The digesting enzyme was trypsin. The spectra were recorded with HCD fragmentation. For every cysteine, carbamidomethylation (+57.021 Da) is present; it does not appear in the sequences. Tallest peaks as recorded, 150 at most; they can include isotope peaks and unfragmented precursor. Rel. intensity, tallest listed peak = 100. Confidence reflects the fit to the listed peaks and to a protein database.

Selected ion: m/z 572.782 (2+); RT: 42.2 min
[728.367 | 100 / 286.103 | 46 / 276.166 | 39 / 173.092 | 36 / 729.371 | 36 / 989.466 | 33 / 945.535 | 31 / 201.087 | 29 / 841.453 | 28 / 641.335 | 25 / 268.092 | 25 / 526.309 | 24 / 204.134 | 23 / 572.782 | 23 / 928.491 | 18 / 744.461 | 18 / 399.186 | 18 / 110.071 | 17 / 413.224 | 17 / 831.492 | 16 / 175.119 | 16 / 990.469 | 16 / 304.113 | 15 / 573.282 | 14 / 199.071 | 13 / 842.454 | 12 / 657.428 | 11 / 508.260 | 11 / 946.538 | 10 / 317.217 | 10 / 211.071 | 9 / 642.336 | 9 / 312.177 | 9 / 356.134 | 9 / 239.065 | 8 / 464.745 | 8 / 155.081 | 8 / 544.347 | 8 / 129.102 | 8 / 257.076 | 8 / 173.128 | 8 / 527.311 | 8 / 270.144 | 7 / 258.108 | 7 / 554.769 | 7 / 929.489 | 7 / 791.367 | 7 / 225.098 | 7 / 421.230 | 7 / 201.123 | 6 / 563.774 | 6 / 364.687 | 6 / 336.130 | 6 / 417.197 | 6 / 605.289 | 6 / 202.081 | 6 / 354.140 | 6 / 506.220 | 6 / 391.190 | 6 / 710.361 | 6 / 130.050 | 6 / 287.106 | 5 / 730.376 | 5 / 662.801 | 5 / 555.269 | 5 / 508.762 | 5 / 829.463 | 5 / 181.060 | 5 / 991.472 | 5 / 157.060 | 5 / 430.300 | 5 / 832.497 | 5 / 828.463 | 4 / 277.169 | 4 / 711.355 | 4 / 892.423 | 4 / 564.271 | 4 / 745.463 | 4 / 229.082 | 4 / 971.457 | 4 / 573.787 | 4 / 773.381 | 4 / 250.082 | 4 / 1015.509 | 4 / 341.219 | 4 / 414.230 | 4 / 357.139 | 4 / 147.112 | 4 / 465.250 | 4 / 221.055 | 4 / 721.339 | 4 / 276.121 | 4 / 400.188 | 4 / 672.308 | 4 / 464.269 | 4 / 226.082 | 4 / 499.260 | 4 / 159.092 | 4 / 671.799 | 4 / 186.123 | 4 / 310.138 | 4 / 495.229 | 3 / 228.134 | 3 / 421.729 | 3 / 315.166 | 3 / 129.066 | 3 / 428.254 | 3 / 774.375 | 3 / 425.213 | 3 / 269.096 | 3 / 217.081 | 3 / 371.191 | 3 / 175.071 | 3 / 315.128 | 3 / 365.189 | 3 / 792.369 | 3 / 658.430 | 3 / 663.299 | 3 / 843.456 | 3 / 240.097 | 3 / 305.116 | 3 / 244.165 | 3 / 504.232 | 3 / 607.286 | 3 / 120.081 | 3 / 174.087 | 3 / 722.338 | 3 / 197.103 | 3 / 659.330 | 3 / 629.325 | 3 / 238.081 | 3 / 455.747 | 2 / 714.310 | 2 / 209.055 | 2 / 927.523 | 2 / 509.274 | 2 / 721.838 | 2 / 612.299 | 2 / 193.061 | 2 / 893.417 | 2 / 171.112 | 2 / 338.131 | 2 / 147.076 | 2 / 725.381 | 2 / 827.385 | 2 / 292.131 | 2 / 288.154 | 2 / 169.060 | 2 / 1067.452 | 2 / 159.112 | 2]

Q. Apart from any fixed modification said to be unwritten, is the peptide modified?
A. Yes, it carries acetylation on the N-terminus.

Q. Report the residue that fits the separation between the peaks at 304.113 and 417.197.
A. The difference is 113.084, which corresponds to leucine or isoleucine (L/I), residue mass 113.084.

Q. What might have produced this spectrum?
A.
1. (ac)-SSSLSDLTHR (confident, 99%)

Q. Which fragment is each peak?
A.
m/z 175.119: y1
m/z 312.177: y2
m/z 413.224: y3
m/z 526.309: y4
m/z 641.335: y5
m/z 728.367: y6
m/z 364.687: y6^2
m/z 841.453: y7
m/z 421.230: y7^2
m/z 928.491: y8
m/z 464.745: y8^2
m/z 1015.509: y9
m/z 508.260: y9^2
m/z 130.050: b1
m/z 217.081: b2
m/z 304.113: b3
m/z 417.197: b4
m/z 504.232: b5
m/z 710.361: y6-H2O
m/z 499.260: y9-H2O^2
m/z 199.071: b2-H2O
m/z 286.103: b3-H2O
m/z 399.186: b4-H2O
m/z 276.121: a3
m/z 563.774: precursor-H2O^2
m/z 572.782: precursor^2
m/z 147.076: int(SS-CO)
m/z 157.060: int(SS-H2O)
m/z 173.128: int(SL-CO)
m/z 175.071: int(SS)
m/z 201.123: int(SL)
m/z 270.144: int(SSL-H2O)
m/z 288.154: int(SSL)
m/z 110.071: imm H
m/z 287.106: b3-H2O M+1
m/z 305.116: b3 M+1
m/z 365.189: y6^2 M+1
m/z 400.188: b4-H2O M+1
m/z 414.230: y3 M+1
m/z 421.729: y7^2 M+1
m/z 465.250: y8^2 M+1
m/z 508.762: y9^2 M+1
m/z 527.311: y4 M+1
m/z 564.271: precursor-H2O^2 M+1
m/z 573.282: precursor^2 M+1
m/z 573.787: precursor^2 M+2
m/z 642.336: y5 M+1
m/z 729.371: y6 M+1
m/z 730.376: y6 M+2
m/z 842.454: y7 M+1
m/z 843.456: y7 M+2
m/z 929.489: y8 M+1

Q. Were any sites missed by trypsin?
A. It has none.